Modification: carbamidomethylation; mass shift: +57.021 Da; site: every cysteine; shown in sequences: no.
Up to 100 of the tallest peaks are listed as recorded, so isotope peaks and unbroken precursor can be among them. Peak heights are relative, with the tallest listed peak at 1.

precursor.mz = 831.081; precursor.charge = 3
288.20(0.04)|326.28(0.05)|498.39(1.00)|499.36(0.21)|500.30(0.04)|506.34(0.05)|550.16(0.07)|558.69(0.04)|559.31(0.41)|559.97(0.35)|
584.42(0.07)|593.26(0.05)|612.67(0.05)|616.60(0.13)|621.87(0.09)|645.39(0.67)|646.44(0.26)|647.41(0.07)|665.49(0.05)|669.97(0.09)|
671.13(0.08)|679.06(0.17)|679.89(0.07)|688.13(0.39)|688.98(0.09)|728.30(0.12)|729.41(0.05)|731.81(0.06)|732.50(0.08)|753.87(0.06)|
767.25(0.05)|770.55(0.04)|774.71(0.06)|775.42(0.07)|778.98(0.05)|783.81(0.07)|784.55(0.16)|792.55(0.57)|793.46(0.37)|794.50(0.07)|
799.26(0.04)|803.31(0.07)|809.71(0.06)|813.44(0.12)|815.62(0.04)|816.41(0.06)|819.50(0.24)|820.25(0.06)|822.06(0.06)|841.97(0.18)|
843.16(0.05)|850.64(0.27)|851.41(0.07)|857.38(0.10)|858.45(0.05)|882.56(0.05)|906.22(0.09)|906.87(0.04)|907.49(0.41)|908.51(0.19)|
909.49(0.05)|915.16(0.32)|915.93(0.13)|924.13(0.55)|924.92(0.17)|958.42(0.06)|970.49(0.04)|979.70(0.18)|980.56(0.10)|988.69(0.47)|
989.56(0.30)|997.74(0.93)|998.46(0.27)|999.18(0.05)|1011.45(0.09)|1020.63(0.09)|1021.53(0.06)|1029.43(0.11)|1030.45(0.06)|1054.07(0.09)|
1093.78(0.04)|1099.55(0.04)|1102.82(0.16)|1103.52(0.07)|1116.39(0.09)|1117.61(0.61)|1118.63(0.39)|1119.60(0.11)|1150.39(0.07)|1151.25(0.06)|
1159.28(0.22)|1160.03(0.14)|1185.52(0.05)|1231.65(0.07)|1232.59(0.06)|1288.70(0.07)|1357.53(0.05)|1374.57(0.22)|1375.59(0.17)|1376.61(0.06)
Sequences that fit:
1) NTHEFVETASSGNPLDFFPILR - 0.99
Elemental formula: C113H167N29O35 | Theoretical neutral mass: 2490.2179 Da | Matched intensity: 58% | Bond coverage: 15 of 21 | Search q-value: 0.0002 | Precursor neutral mass: 2490.221 Da
Fragment ions: 288.20 [y2], 498.39 [y4], 645.39 [y5], 792.55 [y6], 907.49 [y7], 1020.63 [y8], 1117.61 [y9], 1231.65 [y10], 1288.70 [y11], 731.81 [y13 2+], 882.56 [y16 2+], 728.30 [b6], 857.38 [b7], 958.42 [b8], 1029.43 [b9], 1116.39 [b10], 558.69 [b10 2+], 1374.57 [b13], 850.64 [b16 2+], 924.13 [b17 2+], 997.74 [b18 2+], 1102.82 [b20 2+], 1159.28 [b21 2+], 775.42 [y6-NH3], 1011.45 [b9-H2O], 1185.52 [b11-H2O], 621.87 [b12-H2O 2+], 688.13 [b13 2+ or y12 2+], 499.36 [y4 M+1], 646.44 [y5 M+1], 729.41 [b6 M+1], 793.46 [y6 M+1], 858.45 [b7 M+1], 908.51 [y7 M+1], 1021.53 [y8 M+1], 1030.45 [b9 M+1], 1118.63 [y9 M+1], 1232.59 [y10 M+1], 1375.59 [b13 M+1]

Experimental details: Measured on Orbitrap Fusion ETD (CID). Fragment tolerance: 0.5 m/z. Origin: chemical peptide synthesis.